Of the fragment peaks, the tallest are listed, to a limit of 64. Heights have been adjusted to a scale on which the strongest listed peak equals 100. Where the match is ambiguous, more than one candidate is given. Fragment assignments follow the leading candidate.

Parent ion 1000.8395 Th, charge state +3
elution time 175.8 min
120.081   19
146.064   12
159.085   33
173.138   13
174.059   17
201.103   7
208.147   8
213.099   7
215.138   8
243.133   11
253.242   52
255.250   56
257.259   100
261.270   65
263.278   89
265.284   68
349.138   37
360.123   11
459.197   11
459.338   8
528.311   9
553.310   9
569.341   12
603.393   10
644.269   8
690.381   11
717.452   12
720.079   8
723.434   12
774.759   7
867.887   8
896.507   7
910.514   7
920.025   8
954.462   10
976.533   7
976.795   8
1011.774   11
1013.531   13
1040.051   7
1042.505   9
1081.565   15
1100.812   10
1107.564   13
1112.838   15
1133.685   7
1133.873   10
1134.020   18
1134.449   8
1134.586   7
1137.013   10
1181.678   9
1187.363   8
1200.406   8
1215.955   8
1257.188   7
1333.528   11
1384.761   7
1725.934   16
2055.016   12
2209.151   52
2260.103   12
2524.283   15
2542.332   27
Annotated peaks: 569.341 [y5+], 1725.934 [y12+], 920.025 [y13++], 2542.332 [y19+], 174.059 [b1+], 360.123 [b3+], 459.197 [b4+], 644.269 [b6+], 1040.051 [y15-NH3++], 2524.283 [y19-H2O+], 146.064 [a1+], 120.081 [imm F]
Proposed peptide: (+42.01)-MDAVNAFNQELFSLMDMK(+304.21)PPISR (fairly high, 90%)
Mass error: +2.9 ppm
Matched intensity: 15%
Bonds covered: 7 of 22
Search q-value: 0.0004
Protein: SR-related and CTD-associated factor 4 isoform X2 (Scaf4, A0A9J7K5A9)
Residues: 1-23
Protein's organism: Cricetulus griseus
Measured neutral mass: 2999.497 Da
Residues whose order the peaks leave open: D2-A3, N5-A6, F7-E10, F12-K18, P19-R23

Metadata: The sample analysed here came from Cricetulus griseus. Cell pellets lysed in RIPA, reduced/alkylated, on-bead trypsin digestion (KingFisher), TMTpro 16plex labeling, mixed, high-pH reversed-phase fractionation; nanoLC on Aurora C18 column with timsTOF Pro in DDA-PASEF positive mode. Peptides were generated by digestion with trypsin. For these measurements the instrument was timsTOF Pro.